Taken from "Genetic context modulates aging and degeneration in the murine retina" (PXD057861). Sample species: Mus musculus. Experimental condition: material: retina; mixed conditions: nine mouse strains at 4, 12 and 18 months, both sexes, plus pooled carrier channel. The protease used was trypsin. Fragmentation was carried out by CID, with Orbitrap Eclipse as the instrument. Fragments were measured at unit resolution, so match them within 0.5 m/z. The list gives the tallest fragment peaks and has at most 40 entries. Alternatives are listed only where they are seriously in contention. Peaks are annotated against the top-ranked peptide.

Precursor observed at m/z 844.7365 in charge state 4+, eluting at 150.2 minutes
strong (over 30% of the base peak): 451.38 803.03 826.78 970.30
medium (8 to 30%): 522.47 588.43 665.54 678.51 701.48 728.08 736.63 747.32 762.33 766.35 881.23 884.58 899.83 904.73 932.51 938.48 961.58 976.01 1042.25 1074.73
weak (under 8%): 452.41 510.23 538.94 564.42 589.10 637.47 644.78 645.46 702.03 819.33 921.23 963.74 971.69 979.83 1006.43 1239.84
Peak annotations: 451.38: y1+, 452.41: y1+ M+1, 564.42: y2+, 588.43: b3+, 665.54: y3+, 701.48: b4+, 736.63: y4+, 921.23: b14-H2O++, 963.74: b6+
Interpretation: (tmtpro)-EPGLFDLVIINDDLDK(tmtpro)AYATLK(tmtpro)
Estimated probability: 0.90
PTMs: a TMTpro tag on the N-terminus, a TMTpro tag on K16 and a TMTpro tag on K22
Chemical formula: C137[13C]21H254N28[15N]6O45
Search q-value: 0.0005
Observed mass: 3374.917 Da
Order not fixed by the main ion series: E1-G3, F5-D6, L7-Y18